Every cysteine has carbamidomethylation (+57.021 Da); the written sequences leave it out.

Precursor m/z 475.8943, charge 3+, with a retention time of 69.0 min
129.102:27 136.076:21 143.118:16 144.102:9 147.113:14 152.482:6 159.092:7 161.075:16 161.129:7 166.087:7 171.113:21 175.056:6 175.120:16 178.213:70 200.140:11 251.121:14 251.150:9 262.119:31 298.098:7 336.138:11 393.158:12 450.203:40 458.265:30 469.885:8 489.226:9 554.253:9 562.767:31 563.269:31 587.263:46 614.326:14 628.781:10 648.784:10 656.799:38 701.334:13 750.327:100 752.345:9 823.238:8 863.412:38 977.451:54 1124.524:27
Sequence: LGMFNIYHCE[Methyl]K
Est. probability: 0.55
Runners-up: LGMFNIYHCEK[Methyl], probability 0.30
Localization is not certain.
Observed mass: 1424.661 Da
Peaks accounted for, assuming the first: 129.102 (y1-H2O); 136.076 (immonium Y); 143.118 (a2); 147.113 (y1); 171.113 (b2); 262.119 (int. FN); 298.098 (int. HC); 336.138 (int. GMF); 393.158 (int. MFN); 450.203 (y3); 469.885 (precursor-H2O³⁺); 489.226 (y7²⁺); 554.253 (y8-NH3²⁺); 562.767 (y8²⁺); 563.269 (b5); 587.263 (y4); 656.799 (y10²⁺); 750.327 (y5); 863.412 (y6); 977.451 (y7); 1124.524 (y8)

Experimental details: Derived from Macaca mulatta. Recorded for this sample: material: depleted plasma; health: cortical injury of primary motor cortex; time: 14 days after injury (before second infusion). The peptides come from proteins digested with trypsin. Acquisition: HCD on Orbitrap Fusion Lumos.